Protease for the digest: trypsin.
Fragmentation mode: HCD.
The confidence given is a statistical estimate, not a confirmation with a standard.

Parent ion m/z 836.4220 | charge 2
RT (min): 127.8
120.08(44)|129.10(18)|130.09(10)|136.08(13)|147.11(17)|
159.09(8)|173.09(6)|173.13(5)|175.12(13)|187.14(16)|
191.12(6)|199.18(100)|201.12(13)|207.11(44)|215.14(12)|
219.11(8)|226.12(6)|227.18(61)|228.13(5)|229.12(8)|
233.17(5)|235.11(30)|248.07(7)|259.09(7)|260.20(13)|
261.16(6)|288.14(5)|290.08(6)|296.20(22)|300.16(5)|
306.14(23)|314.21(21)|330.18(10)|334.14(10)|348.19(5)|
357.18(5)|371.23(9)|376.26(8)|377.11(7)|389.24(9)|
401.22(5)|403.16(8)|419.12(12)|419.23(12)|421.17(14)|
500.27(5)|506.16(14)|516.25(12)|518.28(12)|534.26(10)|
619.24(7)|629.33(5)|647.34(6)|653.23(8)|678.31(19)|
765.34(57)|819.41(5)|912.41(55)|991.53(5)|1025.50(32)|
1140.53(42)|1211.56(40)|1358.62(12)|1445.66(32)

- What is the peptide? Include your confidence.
  1) LLSFADLFSC[+57.0215]EELK (99%)

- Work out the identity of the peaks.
  120.08	imm(F)
129.10	y1-H2O
130.09	y1-NH3
147.11	y1
173.13	internal LS-CO
191.12	internal FA-CO
199.18	a2
201.12	internal LS
207.11	internal SF-CO
219.11	internal FA
227.18	b2
229.12	internal DL
233.17	internal LF-CO
235.11	internal SF
248.07	internal SC[+57.0215]
259.09	internal EE
260.20	y2
261.16	internal LF
288.14	internal SFA-H2O
290.08	internal C[+57.0215]E
296.20	b3-H2O
300.16	internal ADL
306.14	internal SFA
314.21	b3
330.18	internal LSF-H2O
334.14	internal FAD
348.19	internal LSF
371.23	y3-H2O
377.11	internal SC[+57.0215]E
389.24	y3
419.12	internal C[+57.0215]EE
419.23	internal LSFA
421.17	internal SFAD
500.27	y4-H2O
506.16	internal SC[+57.0215]EE
518.28	y4
629.33	b6-H2O
647.34	b6
678.31	y5
765.34	y6
912.41	y7
1025.50	y8
1140.53	y9
1211.56	y10
1358.62	y11
1445.66	y12

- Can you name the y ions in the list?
  y1, y2, y3, y4, y5, y6, y7, y8, y9, y10, y11 and y12.

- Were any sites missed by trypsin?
  Zero.

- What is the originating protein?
  Kelch repeat and BTB domain-containing protein 2 (Kbtbd2, G3X9X1), residues 136 to 149.

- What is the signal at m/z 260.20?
  The peak at m/z 260.20 comes from y2, that is, the last 2 residues (LK), charge 1+.